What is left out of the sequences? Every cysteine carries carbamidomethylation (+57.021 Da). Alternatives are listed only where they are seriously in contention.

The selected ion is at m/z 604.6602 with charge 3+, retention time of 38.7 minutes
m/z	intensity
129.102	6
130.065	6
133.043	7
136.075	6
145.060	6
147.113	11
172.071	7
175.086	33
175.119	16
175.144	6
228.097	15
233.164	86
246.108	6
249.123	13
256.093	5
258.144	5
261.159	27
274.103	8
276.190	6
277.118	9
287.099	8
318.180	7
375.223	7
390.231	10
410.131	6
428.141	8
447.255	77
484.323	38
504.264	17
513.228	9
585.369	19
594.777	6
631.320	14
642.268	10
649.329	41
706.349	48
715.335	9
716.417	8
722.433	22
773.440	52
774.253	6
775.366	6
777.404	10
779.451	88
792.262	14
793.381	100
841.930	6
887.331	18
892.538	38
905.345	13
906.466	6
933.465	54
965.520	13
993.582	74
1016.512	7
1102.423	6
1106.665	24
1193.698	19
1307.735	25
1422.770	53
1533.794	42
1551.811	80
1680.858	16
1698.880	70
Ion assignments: y1 at 175.12, y4 at 484.32, y5 at 585.37, y6 at 722.43, y7 at 779.45, y7^2 at 390.23, y8 at 892.54, y9 at 993.58, y10 at 1106.67, y11 at 1193.70, y12 at 1307.74, y13 at 1422.77, y14 at 1551.81, y15 at 1698.88, b2 at 261.16, y14-H2O at 1533.79, y15-H2O at 1680.86, a2 at 233.16, int. FE-CO at 249.12, int. FE at 277.12
Top hit: IFEDNSLTIGHTPLVR
Assignment confidence: 0.99
Modifications: none | Calculated mass: 1810.9577 Da | Precursor error: +0.6 ppm | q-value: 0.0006 | Precursor neutral mass: 1810.959 Da

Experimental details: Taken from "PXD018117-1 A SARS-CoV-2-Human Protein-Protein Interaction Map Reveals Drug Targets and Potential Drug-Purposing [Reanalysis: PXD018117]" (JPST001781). Enzyme used for proteolysis: trypsin. Mass spectrometer used: Q Exactive Plus.